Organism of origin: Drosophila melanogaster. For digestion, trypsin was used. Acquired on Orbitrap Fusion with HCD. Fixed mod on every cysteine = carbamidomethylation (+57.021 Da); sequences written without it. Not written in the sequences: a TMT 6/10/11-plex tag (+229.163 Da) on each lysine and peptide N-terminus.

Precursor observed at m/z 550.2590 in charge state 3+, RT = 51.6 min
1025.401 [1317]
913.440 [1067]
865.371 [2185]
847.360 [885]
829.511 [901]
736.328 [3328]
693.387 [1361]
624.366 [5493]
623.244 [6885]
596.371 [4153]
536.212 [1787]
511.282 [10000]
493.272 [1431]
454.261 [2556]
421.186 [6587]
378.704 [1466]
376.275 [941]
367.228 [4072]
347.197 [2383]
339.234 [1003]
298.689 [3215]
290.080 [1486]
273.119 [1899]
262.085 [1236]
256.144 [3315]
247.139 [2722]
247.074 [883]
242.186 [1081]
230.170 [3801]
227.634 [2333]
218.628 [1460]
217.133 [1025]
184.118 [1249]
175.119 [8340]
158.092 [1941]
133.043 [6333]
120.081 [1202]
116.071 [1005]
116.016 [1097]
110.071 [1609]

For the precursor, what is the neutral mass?
Neutral mass: 1647.755 Da; formula: (m/z − 1.00728) × 3.

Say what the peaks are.
y1 (175.119) | y3 (421.186) | y4 (536.212) | y5 (623.244) | y6 (736.328) | y7 (865.371) | y8 (1025.401) | b1 (367.228) | b1^2 (184.118) | b2 (454.261) | b2^2 (227.634) | b3 (511.282) | b3^2 (256.144) | b4 (624.366) | b6 (913.440) | y1-17 (158.092) | y2-17 (273.119) | y7-18 (847.360) | b2-18^2 (218.628) | b3-18 (493.272) | b3-18^2 (247.139) | a1 (339.234) | a4 (596.371) | int DM (247.074) | int CE-28 (262.085) | int CE (290.080) | immonium H (110.071) | immonium C(cam) (133.043) | tag ion (230.170)

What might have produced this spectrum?
HSGLCELSDMDR, 0.99

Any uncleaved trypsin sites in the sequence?
No, none.

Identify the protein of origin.
RE37929p (nyo, Q8IGS2), residues 254 to 265; number of other genes with the same peptide: 1.

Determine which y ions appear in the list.
y1, y3, y4, y5, y6, y7 and y8.